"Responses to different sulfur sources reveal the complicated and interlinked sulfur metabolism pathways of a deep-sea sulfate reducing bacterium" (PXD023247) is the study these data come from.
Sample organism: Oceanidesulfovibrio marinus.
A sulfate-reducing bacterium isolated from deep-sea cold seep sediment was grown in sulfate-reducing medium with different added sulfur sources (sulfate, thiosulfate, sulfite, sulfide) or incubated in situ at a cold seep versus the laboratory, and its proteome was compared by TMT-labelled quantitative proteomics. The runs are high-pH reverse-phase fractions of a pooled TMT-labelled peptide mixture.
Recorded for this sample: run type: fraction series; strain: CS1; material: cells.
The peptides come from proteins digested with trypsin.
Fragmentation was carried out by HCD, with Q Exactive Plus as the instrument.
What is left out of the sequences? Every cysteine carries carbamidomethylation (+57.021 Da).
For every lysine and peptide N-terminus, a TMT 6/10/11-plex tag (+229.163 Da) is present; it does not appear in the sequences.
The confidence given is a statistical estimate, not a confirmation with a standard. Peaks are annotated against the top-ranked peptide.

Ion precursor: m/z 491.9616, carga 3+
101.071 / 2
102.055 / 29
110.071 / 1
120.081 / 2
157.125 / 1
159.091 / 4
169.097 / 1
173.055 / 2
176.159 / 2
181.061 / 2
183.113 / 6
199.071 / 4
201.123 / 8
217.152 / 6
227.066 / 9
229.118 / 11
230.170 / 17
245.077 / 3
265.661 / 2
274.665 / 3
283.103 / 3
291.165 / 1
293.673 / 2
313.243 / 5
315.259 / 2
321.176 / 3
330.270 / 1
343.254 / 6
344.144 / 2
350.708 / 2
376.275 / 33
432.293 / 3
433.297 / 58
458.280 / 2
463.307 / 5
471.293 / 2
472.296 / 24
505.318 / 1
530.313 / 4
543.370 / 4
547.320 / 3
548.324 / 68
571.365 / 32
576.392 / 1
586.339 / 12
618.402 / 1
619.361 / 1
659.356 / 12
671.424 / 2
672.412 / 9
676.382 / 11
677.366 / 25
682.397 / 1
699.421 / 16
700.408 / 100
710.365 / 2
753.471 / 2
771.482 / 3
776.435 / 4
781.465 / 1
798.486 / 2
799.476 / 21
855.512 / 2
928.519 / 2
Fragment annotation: {"y1": 376.275, "y3": 548.324, "y3++": 274.665, "y4": 619.361, "y5": 676.382, "b2": 458.280, "b3": 586.339, "b4": 699.421, "b5": 798.486, "b6": 855.512, "y3-H2O": 530.313, "y3-H2O++": 265.661, "y5-NH3": 659.356, "b4-NH3": 682.397, "b5-NH3": 781.465, "a4": 671.424, "imm. Q": 101.071, "imm. E": 102.055, "tag ion": 230.170}
Shortlist: {"VEQLVGAGDK": "90%", "VEQLVGADGK": "5%"}
Elemental formula: C59[13C]8H114N14[15N]2O20; Calculated mass: 1472.8604 Da; Precursor error: +1.7 ppm; Explained intensity: 36%; Observed mass: 1472.863 Da